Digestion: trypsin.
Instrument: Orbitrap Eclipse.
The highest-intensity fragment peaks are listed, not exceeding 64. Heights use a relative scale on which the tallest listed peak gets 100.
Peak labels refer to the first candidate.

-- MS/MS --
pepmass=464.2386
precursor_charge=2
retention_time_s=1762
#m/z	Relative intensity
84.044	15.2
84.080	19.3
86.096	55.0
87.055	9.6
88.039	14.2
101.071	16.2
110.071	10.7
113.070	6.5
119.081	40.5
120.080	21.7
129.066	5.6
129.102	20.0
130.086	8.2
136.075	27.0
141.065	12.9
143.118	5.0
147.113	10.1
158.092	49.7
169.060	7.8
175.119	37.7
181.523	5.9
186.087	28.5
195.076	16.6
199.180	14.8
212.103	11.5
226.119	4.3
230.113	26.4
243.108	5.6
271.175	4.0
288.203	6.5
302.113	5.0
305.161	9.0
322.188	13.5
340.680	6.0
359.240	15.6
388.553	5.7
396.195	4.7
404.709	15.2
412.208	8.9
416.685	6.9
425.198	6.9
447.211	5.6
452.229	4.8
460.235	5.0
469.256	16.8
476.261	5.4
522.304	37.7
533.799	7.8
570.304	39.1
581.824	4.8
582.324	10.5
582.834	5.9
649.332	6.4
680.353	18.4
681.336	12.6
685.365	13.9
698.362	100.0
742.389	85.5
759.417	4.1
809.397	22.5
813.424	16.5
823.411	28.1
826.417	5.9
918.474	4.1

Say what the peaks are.
y1: 175.12
y2: 322.19
y3: 469.26
y4: 570.30
y5: 698.36
y6: 826.42
b2: 230.11
y1-NH3: 158.09
y2-NH3: 305.16
y3-NH3: 452.23
y5-H2O: 680.35
y5-NH3: 681.34
y5-H2O(2+): 340.68
y6-NH3: 809.40
y6-H2O(2+): 404.71
b2-H2O: 212.10
internal-TFF: 396.20
Imm-Q-NH3: 84.04
Imm-Q: 101.07
Imm-F: 120.08

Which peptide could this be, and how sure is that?
TQQTFFR
Est. probability: 99%